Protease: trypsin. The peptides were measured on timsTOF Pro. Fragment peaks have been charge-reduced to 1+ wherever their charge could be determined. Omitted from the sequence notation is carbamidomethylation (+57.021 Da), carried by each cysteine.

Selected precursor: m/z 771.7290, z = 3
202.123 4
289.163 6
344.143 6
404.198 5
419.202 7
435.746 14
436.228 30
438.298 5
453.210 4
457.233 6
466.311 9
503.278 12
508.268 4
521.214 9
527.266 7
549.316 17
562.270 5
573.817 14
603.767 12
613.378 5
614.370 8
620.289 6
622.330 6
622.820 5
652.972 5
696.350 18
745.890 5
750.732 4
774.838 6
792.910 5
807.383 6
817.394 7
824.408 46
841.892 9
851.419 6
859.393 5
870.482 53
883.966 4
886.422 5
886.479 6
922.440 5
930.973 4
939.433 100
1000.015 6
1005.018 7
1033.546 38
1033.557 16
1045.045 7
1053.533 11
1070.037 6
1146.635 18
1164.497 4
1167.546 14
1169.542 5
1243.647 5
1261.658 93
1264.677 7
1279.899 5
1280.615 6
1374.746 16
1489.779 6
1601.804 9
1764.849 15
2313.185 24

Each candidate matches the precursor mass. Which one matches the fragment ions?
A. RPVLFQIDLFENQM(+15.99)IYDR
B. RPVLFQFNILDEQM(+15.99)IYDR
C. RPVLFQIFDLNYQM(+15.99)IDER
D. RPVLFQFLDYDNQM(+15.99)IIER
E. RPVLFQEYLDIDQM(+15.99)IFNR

E, RPVLFQEYLDIDQM(+15.99)IFNR.

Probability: 99%
Peak annotations: 939.433 y7 | 1261.658 b10 | 870.482 b7 | 824.408 y6 | 1033.546 b8 | 436.228 y3 | 696.350 y5 | 1146.635 b9 | 549.316 y4 | 1374.746 b11 | 1764.849 b14 | 1167.546 y9 | 435.746 b7²⁺ | 573.817 b9²⁺ | 466.311 b4 | 841.892 y13-H2O²⁺ | 419.202 y3-NH3 | 289.163 y2 | 1280.615 y10 | 1489.779 b12 | 622.330 b10-H2O²⁺ | 457.233 internal LDID | 807.383 y6-NH3 | 344.143 internal DID | 1070.037 b17²⁺ | 622.820 b10-NH3²⁺ | 1243.647 b10-H2O | 404.198 y6-NH3²⁺ | 613.378 b5 | 930.973 b15-NH3²⁺ | 508.268 b8-H2O²⁺